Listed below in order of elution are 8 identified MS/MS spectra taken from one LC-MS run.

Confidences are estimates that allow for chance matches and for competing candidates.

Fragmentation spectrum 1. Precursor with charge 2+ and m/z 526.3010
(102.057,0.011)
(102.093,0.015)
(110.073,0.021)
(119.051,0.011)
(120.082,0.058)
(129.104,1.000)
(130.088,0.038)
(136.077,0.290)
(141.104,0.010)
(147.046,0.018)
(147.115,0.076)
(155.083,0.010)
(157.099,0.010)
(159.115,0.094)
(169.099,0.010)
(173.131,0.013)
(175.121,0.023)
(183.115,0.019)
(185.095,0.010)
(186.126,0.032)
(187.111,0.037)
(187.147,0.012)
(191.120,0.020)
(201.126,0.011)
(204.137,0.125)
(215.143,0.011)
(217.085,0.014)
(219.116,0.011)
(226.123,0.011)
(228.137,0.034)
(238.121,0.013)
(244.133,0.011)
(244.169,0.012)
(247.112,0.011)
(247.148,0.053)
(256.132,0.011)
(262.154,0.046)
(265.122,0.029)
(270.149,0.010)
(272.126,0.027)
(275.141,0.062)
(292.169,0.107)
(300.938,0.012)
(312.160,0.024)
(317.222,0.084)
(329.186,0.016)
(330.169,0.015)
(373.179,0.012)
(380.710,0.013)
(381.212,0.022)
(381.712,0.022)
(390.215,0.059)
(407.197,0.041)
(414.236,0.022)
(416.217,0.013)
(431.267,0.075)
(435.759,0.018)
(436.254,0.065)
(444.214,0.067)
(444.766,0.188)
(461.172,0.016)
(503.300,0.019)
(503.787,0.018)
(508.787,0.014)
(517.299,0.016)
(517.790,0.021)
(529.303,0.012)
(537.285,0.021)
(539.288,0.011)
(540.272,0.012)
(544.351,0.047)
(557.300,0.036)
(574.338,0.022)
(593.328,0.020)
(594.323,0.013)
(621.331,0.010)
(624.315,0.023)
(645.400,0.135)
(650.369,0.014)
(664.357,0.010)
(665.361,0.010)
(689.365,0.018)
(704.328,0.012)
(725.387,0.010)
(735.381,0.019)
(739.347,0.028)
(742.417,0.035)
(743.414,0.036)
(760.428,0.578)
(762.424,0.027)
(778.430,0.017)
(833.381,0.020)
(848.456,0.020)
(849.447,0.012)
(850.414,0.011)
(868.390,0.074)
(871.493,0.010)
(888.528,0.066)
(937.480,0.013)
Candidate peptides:
* YKDTLNLGK	99%
Formula: C47H78N12O15
Calculated mass: 1050.5710 Da
Precursor mass error: +15.7 ppm
Intensity explained: 73%
Backbone bonds with an ion: 8 of 8
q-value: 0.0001
Fragment assignments: y1-H2O+ 129.10; y1-NH3+ 130.09; Y immonium 136.08; y1+ 147.12; y2-H2O+ 186.13; y2-NH3+ 187.11; internal TL-CO 187.15; y2+ 204.14; internal TL 215.14; internal DT 217.09; internal LN 228.14; internal KD 244.13; b2-NH3+ 275.14; b2+ 292.17; internal DTL-H2O 312.16; y3+ 317.22; internal TLN 329.19; internal DTL 330.17; b3+ 407.20; y4-NH3+ 414.24; b7-NH3++ 416.22; y4+ 431.27; y8-H2O++ 435.76; y8-NH3++ 436.25; internal DTLN 444.21; y8++ 444.77; parent-H2O++ 517.30; parent-NH3++ 517.79; y5+ 544.35; b5+ 621.33; y6+ 645.40; b6+ 735.38; y7-H2O+ 742.42; y7+ 760.43; b7+ 848.46; y8-NH3+ 871.49; y8+ 888.53

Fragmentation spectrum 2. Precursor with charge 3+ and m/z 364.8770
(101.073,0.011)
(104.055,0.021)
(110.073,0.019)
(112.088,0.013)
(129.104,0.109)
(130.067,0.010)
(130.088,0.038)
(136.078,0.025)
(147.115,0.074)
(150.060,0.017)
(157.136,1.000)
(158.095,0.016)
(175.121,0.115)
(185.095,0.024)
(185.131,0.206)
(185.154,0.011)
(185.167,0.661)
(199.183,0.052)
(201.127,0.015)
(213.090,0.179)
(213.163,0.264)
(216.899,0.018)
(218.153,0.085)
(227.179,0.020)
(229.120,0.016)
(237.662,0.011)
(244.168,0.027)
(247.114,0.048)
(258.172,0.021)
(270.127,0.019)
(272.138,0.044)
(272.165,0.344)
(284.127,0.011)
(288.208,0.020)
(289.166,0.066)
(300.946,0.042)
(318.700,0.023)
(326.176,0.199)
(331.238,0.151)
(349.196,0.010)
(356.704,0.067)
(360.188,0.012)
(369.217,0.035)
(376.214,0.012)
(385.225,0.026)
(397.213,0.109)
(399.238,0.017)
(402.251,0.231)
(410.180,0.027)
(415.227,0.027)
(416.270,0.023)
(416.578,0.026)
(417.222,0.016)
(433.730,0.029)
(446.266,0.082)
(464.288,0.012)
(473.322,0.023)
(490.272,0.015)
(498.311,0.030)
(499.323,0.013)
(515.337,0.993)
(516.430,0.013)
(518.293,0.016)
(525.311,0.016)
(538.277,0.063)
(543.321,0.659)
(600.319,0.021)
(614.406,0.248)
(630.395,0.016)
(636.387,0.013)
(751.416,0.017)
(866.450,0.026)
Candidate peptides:
* ILDDYGLKR	90%
Formula: C49H81N13O15
Calculated mass: 1091.5975 Da
Precursor mass error: +10.7 ppm
Intensity explained: 6%
Backbone bonds with an ion: 6 of 8
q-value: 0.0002
Fragment assignments: R-NH3 immonium 112.09; Y immonium 136.08; y1-NH3+ 158.10; y1+ 175.12; a2+ 199.18; b2+ 227.18; y5++ 318.70; y6++ 376.21; y7++ 433.73; y4+ 473.32; y8++ 490.27; y5+ 636.39; y6+ 751.42; y7+ 866.45

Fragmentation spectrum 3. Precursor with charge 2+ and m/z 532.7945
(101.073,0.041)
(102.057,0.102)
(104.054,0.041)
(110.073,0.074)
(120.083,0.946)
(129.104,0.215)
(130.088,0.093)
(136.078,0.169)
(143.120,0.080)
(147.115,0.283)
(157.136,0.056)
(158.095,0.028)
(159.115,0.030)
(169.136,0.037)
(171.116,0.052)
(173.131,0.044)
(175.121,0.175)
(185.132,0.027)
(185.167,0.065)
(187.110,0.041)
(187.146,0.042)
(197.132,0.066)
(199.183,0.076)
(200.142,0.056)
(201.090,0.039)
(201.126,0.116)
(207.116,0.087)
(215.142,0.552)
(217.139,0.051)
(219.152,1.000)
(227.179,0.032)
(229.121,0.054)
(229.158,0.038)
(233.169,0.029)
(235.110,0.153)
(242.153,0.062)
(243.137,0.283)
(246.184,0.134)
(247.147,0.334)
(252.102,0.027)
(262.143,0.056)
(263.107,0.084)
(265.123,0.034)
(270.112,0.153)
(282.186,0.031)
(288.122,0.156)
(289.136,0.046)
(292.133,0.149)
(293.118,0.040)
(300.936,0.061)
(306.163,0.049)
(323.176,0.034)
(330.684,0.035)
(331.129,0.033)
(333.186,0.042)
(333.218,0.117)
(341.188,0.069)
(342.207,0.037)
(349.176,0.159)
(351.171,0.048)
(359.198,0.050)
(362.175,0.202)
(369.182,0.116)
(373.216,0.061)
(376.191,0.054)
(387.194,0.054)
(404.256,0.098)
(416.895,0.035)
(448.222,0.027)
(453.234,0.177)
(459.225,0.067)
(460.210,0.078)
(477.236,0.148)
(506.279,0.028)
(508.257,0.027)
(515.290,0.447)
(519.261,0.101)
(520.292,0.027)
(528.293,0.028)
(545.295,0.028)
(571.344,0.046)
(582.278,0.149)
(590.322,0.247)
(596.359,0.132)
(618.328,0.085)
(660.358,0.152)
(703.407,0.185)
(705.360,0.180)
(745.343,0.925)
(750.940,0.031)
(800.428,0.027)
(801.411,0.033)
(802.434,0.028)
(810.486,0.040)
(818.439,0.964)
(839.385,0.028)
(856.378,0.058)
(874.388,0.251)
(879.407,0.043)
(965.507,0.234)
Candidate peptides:
* VFDIIQSDK	99%
Formula: C48H77N11O16
Calculated mass: 1063.5550 Da
Precursor mass error: +18.3 ppm
Intensity explained: 42%
Backbone bonds with an ion: 8 of 8
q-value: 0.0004
Taxon: Leuconostoc gasicomitatum
Fragment assignments: Q immonium 101.07; F immonium 120.08; y1-H2O+ 129.10; y1-NH3+ 130.09; y1+ 147.12; a2+ 219.15; b2+ 247.15; y2+ 262.14; internal QSD 331.13; internal DII 342.21; y3+ 349.18; b3+ 362.18; internal FDI 376.19; y4-H2O+ 459.23; y4-NH3+ 460.21; y4+ 477.24; y5+ 590.32; y6+ 703.41; y7-H2O+ 800.43; y7-NH3+ 801.41; y7+ 818.44; y8+ 965.51

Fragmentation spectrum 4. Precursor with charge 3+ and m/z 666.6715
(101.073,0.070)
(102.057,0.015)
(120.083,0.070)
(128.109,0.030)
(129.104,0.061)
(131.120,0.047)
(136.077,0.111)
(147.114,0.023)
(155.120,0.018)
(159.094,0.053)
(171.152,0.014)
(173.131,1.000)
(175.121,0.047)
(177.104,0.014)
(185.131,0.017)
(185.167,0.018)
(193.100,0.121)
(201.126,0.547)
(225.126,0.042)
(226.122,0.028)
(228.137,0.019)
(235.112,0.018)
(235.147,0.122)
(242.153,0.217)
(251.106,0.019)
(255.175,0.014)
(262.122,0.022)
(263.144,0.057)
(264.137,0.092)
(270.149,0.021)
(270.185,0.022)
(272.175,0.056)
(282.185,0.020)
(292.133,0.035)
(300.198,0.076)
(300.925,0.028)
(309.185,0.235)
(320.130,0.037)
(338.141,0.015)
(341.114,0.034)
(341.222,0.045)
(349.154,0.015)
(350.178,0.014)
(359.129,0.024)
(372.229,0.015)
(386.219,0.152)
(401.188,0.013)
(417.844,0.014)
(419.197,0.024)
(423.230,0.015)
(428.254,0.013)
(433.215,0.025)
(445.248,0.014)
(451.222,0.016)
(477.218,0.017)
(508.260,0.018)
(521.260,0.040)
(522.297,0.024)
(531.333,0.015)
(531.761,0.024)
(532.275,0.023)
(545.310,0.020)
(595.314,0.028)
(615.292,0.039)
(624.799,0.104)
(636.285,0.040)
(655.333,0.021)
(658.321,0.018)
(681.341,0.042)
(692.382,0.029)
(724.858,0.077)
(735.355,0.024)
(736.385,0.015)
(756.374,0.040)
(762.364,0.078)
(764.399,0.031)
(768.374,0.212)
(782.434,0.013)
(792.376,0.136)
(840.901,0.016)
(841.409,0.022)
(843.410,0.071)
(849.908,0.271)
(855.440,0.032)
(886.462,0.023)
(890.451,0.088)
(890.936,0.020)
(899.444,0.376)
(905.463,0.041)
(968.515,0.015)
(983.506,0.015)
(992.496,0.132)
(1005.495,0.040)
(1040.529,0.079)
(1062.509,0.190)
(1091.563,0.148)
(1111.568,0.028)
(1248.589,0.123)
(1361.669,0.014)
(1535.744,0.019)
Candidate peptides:
* TVVYSSLWGDKFNDNPR	99%
Formula: C90H132N24O28
Calculated mass: 1996.9643 Da
Precursor mass error: +14.2 ppm
Intensity explained: 62%
Backbone bonds with an ion: 14 of 16
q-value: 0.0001
Fragment assignments: F immonium 120.08; Y immonium 136.08; W immonium 159.09; a2+ 173.13; y1+ 175.12; b2+ 201.13; internal VY-CO 235.15; internal YS 251.11; internal FN 262.12; internal VY 263.14; y2+ 272.18; b3-H2O+ 282.19; b3+ 300.20; internal YSS-H2O 320.13; internal YSS 338.14; internal VYS 350.18; y3+ 386.22; b4-H2O+ 445.25; internal YSSL 451.22; y9++ 531.76; y5+ 615.29; y10++ 624.80; y11++ 681.34; y12++ 724.86; y6+ 762.36; y13++ 768.37; y14-H2O++ 840.90; y14-H2O++ M+1 841.41; y14++ 849.91; y7+ 890.45; y15-NH3++ 890.94; y15++ 899.44; y8+ 1005.50; y9+ 1062.51; y10+ 1248.59; y11+ 1361.67; y13+ 1535.74

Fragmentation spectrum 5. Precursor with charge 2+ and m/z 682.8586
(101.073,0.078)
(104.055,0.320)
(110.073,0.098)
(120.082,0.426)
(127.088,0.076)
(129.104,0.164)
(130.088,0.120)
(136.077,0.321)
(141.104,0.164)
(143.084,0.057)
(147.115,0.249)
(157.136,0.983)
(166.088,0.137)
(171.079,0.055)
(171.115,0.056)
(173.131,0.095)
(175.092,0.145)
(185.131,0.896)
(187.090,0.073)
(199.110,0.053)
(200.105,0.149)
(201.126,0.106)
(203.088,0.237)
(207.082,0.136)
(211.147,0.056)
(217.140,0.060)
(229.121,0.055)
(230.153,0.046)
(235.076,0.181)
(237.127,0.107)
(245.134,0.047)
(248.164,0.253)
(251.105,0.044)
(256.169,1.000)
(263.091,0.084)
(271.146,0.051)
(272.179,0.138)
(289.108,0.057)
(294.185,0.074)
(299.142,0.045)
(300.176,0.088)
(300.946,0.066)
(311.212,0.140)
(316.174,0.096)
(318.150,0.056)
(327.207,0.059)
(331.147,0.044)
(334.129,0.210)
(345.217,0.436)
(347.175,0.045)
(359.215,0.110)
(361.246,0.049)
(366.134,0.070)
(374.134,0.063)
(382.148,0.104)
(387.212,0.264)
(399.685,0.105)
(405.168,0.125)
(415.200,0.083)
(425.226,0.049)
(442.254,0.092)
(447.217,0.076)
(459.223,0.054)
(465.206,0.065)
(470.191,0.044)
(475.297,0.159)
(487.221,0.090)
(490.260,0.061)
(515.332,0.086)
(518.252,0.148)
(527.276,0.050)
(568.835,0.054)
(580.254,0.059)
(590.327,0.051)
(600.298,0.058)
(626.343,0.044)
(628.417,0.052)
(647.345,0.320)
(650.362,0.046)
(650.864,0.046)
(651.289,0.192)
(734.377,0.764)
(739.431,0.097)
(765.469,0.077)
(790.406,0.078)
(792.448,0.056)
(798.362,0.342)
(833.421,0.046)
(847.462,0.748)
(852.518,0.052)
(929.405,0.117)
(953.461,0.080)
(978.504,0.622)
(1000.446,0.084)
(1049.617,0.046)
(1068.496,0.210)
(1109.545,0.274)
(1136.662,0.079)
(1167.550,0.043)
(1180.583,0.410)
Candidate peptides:
* AIAMMLSGDNITK	99%
Formula: C57H101N15O19S2
Calculated mass: 1363.6840 Da
Precursor mass error: +13.7 ppm
Intensity explained: 58%
Backbone bonds with an ion: 11 of 12
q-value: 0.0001
Fragment assignments: M immonium 104.06; y1-H2O+ 129.10; y1-NH3+ 130.09; y1+ 147.12; a2+ 157.14; internal LS-CO 173.13; internal AM-CO 175.09; b2+ 185.13; internal LS 201.13; internal AM 203.09; internal ML-CO 217.14; y2-H2O+ 230.15; internal ML 245.13; y2+ 248.16; b3+ 256.17; internal MM 263.09; internal IAM 316.17; internal AMM 334.13; a4+ 359.22; y3+ 361.25; internal SGDN 374.13; b4+ 387.21; internal IAMM 447.22; y4+ 475.30; a5+ 490.26; b5+ 518.25; y5+ 590.33; y6+ 647.35; y7+ 734.38; y8+ 847.46; y9+ 978.50; y10+ 1109.55; y11+ 1180.58
Likely interfering peptide: M[Oxidation]SFSDYYSGVQHIGIPTK/3 at m/z 682.67, with b2+ 235.08; y3+ 345.22; b3+ 382.15; y7+ 765.47; y10+ 1049.62; y11+ 1136.66

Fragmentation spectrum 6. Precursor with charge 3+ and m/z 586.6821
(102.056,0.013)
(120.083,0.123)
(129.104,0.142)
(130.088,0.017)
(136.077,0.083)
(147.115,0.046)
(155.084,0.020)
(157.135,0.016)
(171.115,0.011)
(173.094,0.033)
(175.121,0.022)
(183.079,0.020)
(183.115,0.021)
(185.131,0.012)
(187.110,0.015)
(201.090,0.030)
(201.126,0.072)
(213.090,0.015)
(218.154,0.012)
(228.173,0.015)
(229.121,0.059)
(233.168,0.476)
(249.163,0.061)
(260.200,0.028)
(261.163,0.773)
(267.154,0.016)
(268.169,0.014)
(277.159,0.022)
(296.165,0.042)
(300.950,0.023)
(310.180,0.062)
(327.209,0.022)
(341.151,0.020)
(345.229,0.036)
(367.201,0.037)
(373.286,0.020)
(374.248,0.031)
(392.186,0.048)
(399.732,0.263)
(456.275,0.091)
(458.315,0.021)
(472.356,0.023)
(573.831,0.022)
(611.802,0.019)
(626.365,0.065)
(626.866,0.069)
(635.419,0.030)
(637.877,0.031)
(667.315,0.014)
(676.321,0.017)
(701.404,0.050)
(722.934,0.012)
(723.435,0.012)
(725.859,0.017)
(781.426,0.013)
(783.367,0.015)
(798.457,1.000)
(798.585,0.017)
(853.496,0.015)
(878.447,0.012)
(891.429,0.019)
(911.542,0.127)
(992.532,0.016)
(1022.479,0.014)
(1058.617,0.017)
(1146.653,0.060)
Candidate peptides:
* EALAVKPADDLYVLIK	90%
Formula: C82H136N18O24
Calculated mass: 1756.9975 Da
Precursor mass error: +15.3 ppm
Intensity explained: 15%
Backbone bonds with an ion: 9 of 15
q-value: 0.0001
Fragment assignments: a1+ 102.06; y1-H2O+ 129.10; y1-NH3+ 130.09; Y immonium 136.08; y1+ 147.12; a2+ 173.09; b2-H2O+ 183.08; b2+ 201.09; y2+ 260.20; b3-H2O+ 296.17; b4-H2O+ 367.20; y3+ 373.29; y4+ 472.36; y10++ 573.83; y5+ 635.42; y11++ 637.88; y13++ 722.93; y13++ M+1 723.44; y10+ 1146.65
Likely interfering peptide: LFIPDQIGLR/2 at m/z 586.35, with y1+ 175.12; b2+ 261.16; y3+ 345.23; b3+ 374.25; y4+ 458.32; y6+ 701.40; y7+ 798.46; y8+ 911.54; y9+ 1058.62

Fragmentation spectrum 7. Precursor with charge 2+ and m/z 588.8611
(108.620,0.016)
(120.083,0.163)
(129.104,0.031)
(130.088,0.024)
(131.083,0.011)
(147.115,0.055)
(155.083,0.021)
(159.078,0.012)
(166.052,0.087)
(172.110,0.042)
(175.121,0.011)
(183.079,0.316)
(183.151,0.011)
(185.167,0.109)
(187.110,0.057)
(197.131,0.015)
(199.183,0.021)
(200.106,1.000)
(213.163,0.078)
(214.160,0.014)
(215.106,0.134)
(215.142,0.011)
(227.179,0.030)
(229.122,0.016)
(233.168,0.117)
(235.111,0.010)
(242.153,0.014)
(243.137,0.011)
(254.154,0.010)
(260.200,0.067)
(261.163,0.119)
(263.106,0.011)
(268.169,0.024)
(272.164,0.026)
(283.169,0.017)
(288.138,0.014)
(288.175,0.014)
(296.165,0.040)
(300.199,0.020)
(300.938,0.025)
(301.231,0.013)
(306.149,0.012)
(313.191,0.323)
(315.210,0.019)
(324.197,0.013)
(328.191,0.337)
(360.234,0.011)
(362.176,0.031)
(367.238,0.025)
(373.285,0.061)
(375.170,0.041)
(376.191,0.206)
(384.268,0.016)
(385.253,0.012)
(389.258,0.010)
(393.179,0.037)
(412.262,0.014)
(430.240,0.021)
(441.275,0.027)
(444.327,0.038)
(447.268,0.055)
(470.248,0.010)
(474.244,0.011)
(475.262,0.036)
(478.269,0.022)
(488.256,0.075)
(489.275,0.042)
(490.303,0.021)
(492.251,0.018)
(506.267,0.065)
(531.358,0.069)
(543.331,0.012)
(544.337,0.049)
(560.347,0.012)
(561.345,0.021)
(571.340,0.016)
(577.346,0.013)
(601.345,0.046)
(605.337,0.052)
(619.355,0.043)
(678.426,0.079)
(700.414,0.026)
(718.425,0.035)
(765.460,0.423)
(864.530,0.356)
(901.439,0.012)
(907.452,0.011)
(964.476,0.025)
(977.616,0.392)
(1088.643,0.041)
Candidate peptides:
* AQLVSFSALLK	99%
Formula: C55H93N13O15
Calculated mass: 1175.6914 Da
Precursor mass error: +13.8 ppm
Intensity explained: 66%
Backbone bonds with an ion: 9 of 10
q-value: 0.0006
Fragment assignments: F immonium 120.08; y1-H2O+ 129.10; y1-NH3+ 130.09; internal SA-CO 131.08; y1+ 147.12; internal SA 159.08; a2+ 172.11; b2-NH3+ 183.08; internal LV-CO 185.17; internal VS 187.11; internal LL-CO 199.18; b2+ 200.11; internal LV 213.16; internal QL-CO 214.16; internal LL 227.18; internal SF 235.11; internal QL 242.15; internal SAL-H2O 254.15; y2+ 260.20; internal SAL 272.16; internal FSA-H2O 288.14; b3-NH3+ 296.17; internal FSA 306.15; b3+ 313.19; y3+ 373.29; a4+ 384.27; b4+ 412.26; y4+ 444.33; internal LVSF 447.27; y5+ 531.36; y10-H2O++ 544.34; y6+ 678.43; y7+ 765.46; y8+ 864.53; y9+ 977.62; y10-NH3+ 1088.64

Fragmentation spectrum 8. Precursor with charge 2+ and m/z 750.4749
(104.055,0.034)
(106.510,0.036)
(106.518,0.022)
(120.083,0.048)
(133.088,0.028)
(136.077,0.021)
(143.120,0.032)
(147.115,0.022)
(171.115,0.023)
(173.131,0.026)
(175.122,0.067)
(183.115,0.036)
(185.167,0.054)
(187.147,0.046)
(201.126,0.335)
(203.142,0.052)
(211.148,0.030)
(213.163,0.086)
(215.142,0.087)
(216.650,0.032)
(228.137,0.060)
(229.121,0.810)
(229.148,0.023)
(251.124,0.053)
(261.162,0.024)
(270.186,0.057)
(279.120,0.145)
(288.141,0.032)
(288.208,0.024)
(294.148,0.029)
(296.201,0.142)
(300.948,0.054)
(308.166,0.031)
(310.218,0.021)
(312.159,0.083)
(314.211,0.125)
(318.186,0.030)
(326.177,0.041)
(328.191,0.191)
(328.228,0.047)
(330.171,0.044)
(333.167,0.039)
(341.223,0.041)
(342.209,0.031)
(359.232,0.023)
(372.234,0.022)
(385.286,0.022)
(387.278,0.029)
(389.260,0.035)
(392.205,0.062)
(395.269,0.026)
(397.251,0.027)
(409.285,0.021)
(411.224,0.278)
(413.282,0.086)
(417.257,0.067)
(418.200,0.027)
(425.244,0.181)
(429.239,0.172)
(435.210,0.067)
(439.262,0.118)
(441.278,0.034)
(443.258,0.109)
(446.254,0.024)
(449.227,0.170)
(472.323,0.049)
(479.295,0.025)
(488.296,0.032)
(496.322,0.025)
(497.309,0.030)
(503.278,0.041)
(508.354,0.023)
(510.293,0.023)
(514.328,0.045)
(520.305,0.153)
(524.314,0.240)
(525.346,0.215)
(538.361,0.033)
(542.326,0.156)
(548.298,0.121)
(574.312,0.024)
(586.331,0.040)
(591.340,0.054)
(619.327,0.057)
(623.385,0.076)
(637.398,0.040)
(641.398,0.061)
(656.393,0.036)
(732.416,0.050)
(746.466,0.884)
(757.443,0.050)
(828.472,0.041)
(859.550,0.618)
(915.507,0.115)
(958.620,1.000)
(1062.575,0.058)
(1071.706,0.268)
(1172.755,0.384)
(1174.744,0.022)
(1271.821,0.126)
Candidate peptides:
* VEVTIVLPYVVLR	99%
Formula: C72H122N16O18
Calculated mass: 1498.9123 Da
Precursor mass error: +15.3 ppm
Intensity explained: 64%
Backbone bonds with an ion: 9 of 12
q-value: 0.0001
Fragment assignments: Y immonium 136.08; y1+ 175.12; internal IV-CO 185.17; internal TI-CO 187.15; a2+ 201.13; internal LP 211.15; internal IV 213.16; internal TI 215.14; b2+ 229.12; y2+ 288.21; internal VTI-H2O 296.20; internal VLP 310.22; internal EVT-H2O 312.16; internal VTI 314.21; b3+ 328.19; internal EVT 330.17; y3+ 387.28; internal VTIV 413.28; b4+ 429.24; internal EVTI 443.26; a5+ 514.33; b5-H2O+ 524.31; b5+ 542.33; b6-H2O+ 623.39; b6+ 641.40; y6+ 746.47; y7+ 859.55; y8+ 958.62; y9+ 1071.71; y10+ 1172.76; y11+ 1271.82

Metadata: Sample conditions: material: bacterial cells; medium: meat simulation medium; time: exponential growth phase. The peptides come from proteins digested with trypsin. Precursors were fragmented using HCD; instrument: Q Exactive HF-X.